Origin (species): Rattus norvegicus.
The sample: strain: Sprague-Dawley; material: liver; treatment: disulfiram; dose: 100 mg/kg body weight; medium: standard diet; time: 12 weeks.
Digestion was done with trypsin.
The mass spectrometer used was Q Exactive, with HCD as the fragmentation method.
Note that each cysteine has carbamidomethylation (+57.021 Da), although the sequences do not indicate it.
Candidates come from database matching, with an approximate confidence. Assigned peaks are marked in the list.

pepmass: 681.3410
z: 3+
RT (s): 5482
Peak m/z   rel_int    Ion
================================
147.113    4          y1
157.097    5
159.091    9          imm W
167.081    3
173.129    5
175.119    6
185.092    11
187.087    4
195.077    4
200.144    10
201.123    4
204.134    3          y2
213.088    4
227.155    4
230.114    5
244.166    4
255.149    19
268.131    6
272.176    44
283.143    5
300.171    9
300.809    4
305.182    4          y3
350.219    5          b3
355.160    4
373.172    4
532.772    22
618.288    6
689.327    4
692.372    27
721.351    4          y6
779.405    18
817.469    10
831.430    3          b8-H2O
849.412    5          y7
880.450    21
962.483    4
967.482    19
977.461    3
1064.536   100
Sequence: HVLPATETACLQETWTGK [strong]
Modified residues: only the fixed ones
Chemical formula: C89H140N24O29S
Error: +3.6 ppm
Intensity explained: 9%
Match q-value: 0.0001
Source protein: Canopy 4 homolog (Zebrafish) (Cnpy4, B1WC84)
Location: 193-210
Protein's organism: Rattus norvegicus
Order not fixed by the main ion series: H1-L3, P4-L11, E13-W15